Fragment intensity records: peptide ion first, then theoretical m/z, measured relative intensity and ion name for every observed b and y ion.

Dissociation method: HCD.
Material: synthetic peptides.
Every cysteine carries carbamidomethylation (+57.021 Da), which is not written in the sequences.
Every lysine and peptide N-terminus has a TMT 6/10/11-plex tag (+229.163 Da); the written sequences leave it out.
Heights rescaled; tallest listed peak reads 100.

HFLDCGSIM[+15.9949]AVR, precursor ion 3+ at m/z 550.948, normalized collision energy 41
175.119;28 y1
184.118;5 b1++
257.652;9 b2++
274.187;5 y2
314.194;3 b3++
345.224;13 y3
367.229;100 b1
371.708;15 b4++
451.723;1 b5++
492.260;9 y4
514.298;54 b2
605.344;3 y5
627.382;10 b3
692.376;3 y6
742.409;20 b4
749.397;6 y7
909.428;1 y8
959.461;2 b6
1024.455;1 y9

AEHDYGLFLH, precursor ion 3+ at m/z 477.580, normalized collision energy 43
156.077;79 y1
269.161;9 y2
284.158;34 b3++
301.207;27 b1
341.672;69 b4++
416.229;2 y3
423.203;9 b5++
430.250;100 b2
451.714;39 b6++
567.309;11 b3
586.335;1 y5
682.336;22 b4
845.399;3 b5
902.421;8 b6

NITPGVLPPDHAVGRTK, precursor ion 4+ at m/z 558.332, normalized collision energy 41
333.208;7 y7+++
344.213;100 b1
345.727;2 y4++
376.276;35 y1
395.261;5 y5++
403.902;3 y9+++
430.779;13 y6++
457.297;67 b2
477.323;14 y2
499.309;72 y7++
556.822;14 y8++
558.345;100 b3
605.349;38 y9++
653.875;21 y10++
690.446;6 y4
712.419;81 b5
789.514;5 y5
811.488;27 b6
860.552;7 y6
997.610;10 y7
1209.690;5 y9

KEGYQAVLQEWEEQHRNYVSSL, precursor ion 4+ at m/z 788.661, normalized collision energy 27
132.102;6 y1
219.134;25 y2
306.166;12 y3
358.739;6 b2++
488.254;6 y8++
532.811;12 b5++
568.329;25 b6++
617.863;50 b7++
674.405;44 b8++
682.341;6 y6
738.435;50 b9++
772.067;12 b15+++
802.956;100 b10++
824.101;12 b16+++
838.442;19 y7
862.115;19 b17+++
895.996;12 b11++
916.470;31 b18+++
949.492;25 b19+++
960.517;12 b12++
975.501;12 y8
978.503;12 b20+++
1025.038;12 b13++
1103.559;12 y9
1232.602;6 y10

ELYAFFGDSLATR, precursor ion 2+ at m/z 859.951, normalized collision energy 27
175.119;17 y1
276.167;4 y2
347.204;4 y3
359.213;40 b1
460.288;2 y4
472.297;34 b2
547.320;100 y5
635.360;34 b3
662.347;3 y6
706.397;27 b4
719.368;10 y7
853.466;24 b5
866.437;15 y8
1000.534;11 b6
1013.505;19 y9
1057.556;3 b7
1084.542;21 y10
1172.583;57 b8
1247.605;21 y11
1259.615;6 b9
1360.690;18 y12
1372.699;4 b10
1443.736;5 b11
1544.783;4 b12

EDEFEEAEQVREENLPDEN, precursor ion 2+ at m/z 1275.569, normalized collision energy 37
133.061;3 y1
262.103;4 y2
359.213;37 b1
377.130;4 y3
474.183;25 y4
474.240;100 b2
587.267;5 y5
603.282;49 b3
750.351;23 b4
796.375;10 b11++
860.897;6 b12++
879.393;31 b5
925.418;18 b13++
974.432;2 y16++
982.440;40 b14++
1008.436;32 b6
1038.982;21 b15++
1079.473;16 b7
1087.508;5 b16++
1115.496;4 y9
1145.021;52 b17++
1208.516;15 b8
1209.543;12 b18++
1214.565;2 y10
1336.574;8 b9
1342.623;2 y11
1435.643;3 b10
1542.703;2 y13

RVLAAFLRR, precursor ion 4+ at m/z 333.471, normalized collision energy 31
166.114;2 y2++
175.119;84 y1
193.639;28 b1++
222.656;4 y3++
243.174;5 b2++
296.190;11 y4++
299.716;16 b3++
331.220;6 y2
331.708;33 y5++
335.234;44 b4++
367.227;100 y6++
370.753;56 b5++
386.255;11 b8+++
423.769;39 y7++
444.287;35 b6++
473.303;19 y8++
485.340;2 b2
500.829;8 b7++
591.373;6 y4
598.424;5 b3
662.410;5 y5
669.461;18 b4
733.447;5 y6
740.498;26 b5
887.566;6 b6